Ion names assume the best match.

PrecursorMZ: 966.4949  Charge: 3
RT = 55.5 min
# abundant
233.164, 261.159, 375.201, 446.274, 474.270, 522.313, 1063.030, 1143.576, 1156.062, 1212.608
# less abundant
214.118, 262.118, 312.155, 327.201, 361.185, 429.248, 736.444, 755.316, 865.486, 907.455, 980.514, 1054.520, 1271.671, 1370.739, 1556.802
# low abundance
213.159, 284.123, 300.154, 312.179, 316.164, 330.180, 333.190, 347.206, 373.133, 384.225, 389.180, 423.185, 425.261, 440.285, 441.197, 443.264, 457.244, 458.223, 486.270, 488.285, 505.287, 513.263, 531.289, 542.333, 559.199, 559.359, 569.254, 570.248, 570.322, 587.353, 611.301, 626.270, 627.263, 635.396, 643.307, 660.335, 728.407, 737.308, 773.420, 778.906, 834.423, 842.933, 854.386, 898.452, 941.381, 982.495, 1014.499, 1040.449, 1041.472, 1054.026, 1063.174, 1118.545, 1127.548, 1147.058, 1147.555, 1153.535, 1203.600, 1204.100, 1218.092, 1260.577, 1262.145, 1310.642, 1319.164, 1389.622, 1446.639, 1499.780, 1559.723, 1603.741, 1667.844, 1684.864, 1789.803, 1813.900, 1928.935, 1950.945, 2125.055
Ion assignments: y2 = 312.18, y3 = 425.26, y4 = 522.31, y5 = 635.40, y6 = 736.44, y7 = 865.49, y8 = 980.51, y9 = 1143.58, y10 = 1271.67, y11 = 1370.74, y12 = 1499.78, y13 = 1556.80, y13++ = 778.91, y14 = 1684.86, y14++ = 842.93, y15 = 1813.90, y15++ = 907.46, y16 = 1928.94, y17++ = 1014.50, y18 = 2125.06, y18++ = 1063.03, y19++ = 1127.55, y20++ = 1156.06, y21++ = 1212.61, y22++ = 1262.15, y23++ = 1319.16, b2 = 261.16, b3 = 375.20, b4 = 474.27, b5 = 587.35, b7 = 773.42, y4-NH3 = 505.29, y14-NH3 = 1667.84, y14-NH3++ = 834.42, y15-H2O++ = 898.45, y18-H2O++ = 1054.03, y18-NH3++ = 1054.52, y19-H2O++ = 1118.55, y20-H2O++ = 1147.06, y20-NH3++ = 1147.56, y21-H2O++ = 1203.60, y23-NH3++ = 1310.64, b4-NH3 = 457.24, b5-NH3 = 570.32, a2 = 233.16, a3 = 347.21, a4 = 446.27, a5 = 559.36, internal-VI = 213.16, internal-NV = 214.12, internal-FN = 262.12, internal-GEP = 284.12, internal-IGE = 300.15, internal-PVD = 312.16, internal-NVI = 327.20, internal-FNV = 361.19, internal-DEQ = 373.13, internal-NVIG = 384.23, internal-EPVD = 441.20, internal-PVDEQ = 569.25, y21-H2O++ M+1 = 1204.10
Call: IFNVIGEPVDEQGEVKYDETLPIHR 99%
Mods: none
Theoretical neutral mass: 2896.4607 Da
Precursor error: +0.8 ppm
Matched intensity: 88%
Bond coverage: 22 of 24
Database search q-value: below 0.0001
From protein: ATP synthase subunit beta, chloroplastic (atpB, A0T0D2)
Protein's organism: Phaeodactylum tricornutum

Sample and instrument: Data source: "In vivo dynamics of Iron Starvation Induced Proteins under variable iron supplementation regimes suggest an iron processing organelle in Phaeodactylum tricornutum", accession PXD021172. Organism: Phaeodactylum tricornutum. Sample details: material: cells. Enzymatic digestion was performed using trypsin. Measured on Q Exactive Plus.